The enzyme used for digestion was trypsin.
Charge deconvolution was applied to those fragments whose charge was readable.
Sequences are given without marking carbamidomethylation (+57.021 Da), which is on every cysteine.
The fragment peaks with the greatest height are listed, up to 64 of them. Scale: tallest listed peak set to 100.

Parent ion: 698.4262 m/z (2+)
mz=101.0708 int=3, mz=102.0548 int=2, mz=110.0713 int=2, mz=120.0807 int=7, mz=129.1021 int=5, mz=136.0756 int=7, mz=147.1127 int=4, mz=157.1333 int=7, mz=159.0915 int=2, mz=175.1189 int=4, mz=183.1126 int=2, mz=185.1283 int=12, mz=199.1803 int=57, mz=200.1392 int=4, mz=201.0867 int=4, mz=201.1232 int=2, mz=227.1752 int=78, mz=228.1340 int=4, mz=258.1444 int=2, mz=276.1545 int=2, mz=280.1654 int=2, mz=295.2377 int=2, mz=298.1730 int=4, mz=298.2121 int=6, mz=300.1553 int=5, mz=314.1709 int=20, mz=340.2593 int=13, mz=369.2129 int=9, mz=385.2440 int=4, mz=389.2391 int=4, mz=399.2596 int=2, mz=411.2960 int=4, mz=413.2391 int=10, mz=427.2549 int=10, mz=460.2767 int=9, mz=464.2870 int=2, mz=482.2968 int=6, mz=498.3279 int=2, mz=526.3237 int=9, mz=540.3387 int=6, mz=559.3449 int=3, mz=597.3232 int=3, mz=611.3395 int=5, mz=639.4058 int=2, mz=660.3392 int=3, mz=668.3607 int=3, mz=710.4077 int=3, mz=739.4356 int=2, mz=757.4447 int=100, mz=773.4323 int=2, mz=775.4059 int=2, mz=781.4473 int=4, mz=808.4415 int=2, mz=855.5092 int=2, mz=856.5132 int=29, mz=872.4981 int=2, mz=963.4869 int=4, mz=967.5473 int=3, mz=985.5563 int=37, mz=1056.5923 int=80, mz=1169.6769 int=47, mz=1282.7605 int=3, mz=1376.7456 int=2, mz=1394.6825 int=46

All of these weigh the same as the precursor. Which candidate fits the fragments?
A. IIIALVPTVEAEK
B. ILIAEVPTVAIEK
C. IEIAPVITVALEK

The peptide is ILIAEVPTVAIEK (B).

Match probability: 99%
Peak assignments:
ion	m/z
y1 +K	147.11
y2 +E	276.15
y3 +I	389.24
y4 +A	460.28
y5 +V	559.34
y7 +PT	757.44
y8 +V	856.51
y9 +E	985.56
y10 +A	1056.59
y11 +I	1169.68
y12 +L	1282.76
b2 +IL	227.18
b3 +I	340.26
b4 +A	411.30
b5 +E	540.34
b6 +V	639.41
y1-H2O	129.10
y2-H2O	258.14
y7-H2O	739.44
y9-H2O	967.55
a2	199.18
internal-IA-CO	157.13
internal-TV-H2O	183.11
internal-IA	185.13
internal-AE	201.09
internal-TV	201.12
internal-LIA	298.21
internal-AEV	300.16
internal-IAE	314.17
internal-PTVA	369.21
internal-TVAI	385.24
internal-IAEV	413.24
internal-LIAE	427.25
internal-PTVAI	482.30
internal-PTVAIE	611.34
E immonium	102.05